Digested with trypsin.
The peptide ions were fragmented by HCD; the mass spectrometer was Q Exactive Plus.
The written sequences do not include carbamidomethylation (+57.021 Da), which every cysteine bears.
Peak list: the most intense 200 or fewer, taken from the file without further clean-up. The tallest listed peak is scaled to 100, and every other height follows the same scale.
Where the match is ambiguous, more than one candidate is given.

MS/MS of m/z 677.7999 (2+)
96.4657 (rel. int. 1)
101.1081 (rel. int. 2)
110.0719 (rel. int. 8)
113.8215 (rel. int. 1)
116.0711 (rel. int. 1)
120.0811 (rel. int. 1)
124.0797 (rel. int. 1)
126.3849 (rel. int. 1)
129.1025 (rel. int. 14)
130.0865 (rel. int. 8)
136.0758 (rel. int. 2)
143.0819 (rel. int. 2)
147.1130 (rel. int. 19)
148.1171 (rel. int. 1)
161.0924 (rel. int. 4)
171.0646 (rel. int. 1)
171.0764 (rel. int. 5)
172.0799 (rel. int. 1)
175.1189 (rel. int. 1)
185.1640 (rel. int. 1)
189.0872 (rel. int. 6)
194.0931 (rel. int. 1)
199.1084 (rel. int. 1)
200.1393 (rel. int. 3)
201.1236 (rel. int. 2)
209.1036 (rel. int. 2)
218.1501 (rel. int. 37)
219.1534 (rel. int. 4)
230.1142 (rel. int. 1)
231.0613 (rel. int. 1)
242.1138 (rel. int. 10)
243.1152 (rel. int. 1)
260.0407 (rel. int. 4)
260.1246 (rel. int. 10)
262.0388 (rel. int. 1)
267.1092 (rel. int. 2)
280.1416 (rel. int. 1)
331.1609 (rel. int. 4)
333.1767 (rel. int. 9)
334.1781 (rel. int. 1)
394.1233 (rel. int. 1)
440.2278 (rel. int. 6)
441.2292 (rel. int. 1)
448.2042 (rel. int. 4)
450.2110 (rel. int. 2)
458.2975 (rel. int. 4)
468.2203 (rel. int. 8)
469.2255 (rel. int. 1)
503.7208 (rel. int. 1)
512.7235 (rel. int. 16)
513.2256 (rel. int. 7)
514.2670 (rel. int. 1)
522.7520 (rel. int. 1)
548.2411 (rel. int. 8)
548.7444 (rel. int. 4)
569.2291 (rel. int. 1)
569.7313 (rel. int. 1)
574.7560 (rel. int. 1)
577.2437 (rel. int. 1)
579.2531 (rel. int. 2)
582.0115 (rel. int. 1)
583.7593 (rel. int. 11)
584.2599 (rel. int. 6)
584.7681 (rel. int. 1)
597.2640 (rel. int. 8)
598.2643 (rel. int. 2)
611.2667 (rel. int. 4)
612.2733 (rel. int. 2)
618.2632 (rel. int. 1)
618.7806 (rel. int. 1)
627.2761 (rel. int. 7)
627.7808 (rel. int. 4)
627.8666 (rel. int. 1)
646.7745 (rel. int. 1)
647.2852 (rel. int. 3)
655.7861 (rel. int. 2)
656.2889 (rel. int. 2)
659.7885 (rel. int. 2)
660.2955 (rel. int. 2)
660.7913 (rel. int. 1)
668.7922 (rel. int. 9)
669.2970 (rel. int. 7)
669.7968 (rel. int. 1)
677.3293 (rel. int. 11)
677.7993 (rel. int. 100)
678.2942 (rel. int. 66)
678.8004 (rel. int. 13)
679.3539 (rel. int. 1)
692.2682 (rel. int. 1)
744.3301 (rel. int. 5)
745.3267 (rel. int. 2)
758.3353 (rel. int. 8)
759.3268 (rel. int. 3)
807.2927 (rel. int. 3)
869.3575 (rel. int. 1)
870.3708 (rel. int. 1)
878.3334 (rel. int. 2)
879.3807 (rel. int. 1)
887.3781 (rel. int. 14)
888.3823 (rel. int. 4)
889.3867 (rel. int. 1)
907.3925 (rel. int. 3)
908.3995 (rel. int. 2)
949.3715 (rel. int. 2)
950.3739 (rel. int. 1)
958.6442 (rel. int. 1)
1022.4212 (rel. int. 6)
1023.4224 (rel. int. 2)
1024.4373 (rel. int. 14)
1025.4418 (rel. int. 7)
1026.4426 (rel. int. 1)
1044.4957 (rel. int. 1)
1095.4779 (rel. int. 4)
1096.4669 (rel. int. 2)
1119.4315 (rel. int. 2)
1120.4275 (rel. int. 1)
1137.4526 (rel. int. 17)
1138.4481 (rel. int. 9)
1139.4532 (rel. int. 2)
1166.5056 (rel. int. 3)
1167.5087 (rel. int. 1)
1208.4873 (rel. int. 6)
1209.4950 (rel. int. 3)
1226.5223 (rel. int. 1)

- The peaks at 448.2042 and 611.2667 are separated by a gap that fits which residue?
  The step is 163.0625; tyrosine (Y) has residue mass 163.0633 and matches it.

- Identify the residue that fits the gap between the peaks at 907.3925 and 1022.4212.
  The gap amounts to 115.0287; the matching residue is aspartate (D) at residue mass 115.0269.

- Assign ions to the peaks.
  y1 147.11
y2 218.15
y3 333.18
y4 448.20
y5 611.27
y6 758.34
y7 887.38
y8 1024.44
y8²⁺ 512.72
y9 1095.48
y9²⁺ 548.24
y10 1166.51
y10²⁺ 583.76
y11²⁺ 627.28
b2 189.09
b3 260.12
b4 331.16
b5 468.22
b6 597.26
b7 744.33
b8 907.39
b9 1022.42
b10 1137.45
b10²⁺ 569.23
b11 1208.49
y1-H2O 129.10
y1-NH3 130.09
y2-H2O 200.14
y2-NH3 201.12
y8-H2O²⁺ 503.72
y10-H2O²⁺ 574.76
b2-H2O 171.08
b3-H2O 242.11
b5-H2O 450.21
b6-H2O 579.25
b10-H2O 1119.43
a2 161.09
a5 440.23
parent-H2O²⁺ 668.79
parent²⁺ 677.80
AA internal 143.08
AH internal 209.10
SAA internal 230.11
DD internal 231.06
HE internal 267.11
AAH internal 280.14
YDD internal 394.12
HEFY internal 577.24
imm(K) 101.11
imm(H) 110.07
imm(F) 120.08
imm(Y) 136.08
y1 M+1 148.12
b2-H2O M+1 172.08
y2 M+1 219.15
b3-H2O M+1 243.12
y3 M+1 334.18
a5 M+1 441.23
b5 M+1 469.23
y8²⁺ M+1 513.23
y9²⁺ M+1 548.74
b10²⁺ M+1 569.73
y10²⁺ M+1 584.26
b6 M+1 598.26
y5 M+1 612.27
y11²⁺ M+1 627.78
parent-H2O²⁺ M+1 669.30
parent-H2O²⁺ M+2 669.80
b7 M+1 745.33
y7 M+1 888.38
y7 M+2 889.39
b8 M+1 908.40
b9 M+1 1023.42
y8 M+1 1025.44
y8 M+2 1026.44
b10-H2O M+1 1120.43
b10 M+1 1138.45
b10 M+2 1139.45
y10 M+1 1167.51
b11 M+1 1209.50

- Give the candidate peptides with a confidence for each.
  1. TSAAHEFYDDAK | almost certain

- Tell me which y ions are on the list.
  y1, y2, y3, y4, y5, y6, y7, y8, y9, y10 and y11.

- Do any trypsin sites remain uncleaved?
  None were missed.

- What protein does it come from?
  Uncharacterized protein (WBGene00117036, A0A2A6CP70, Pristionchus pacificus), residues 151 to 162.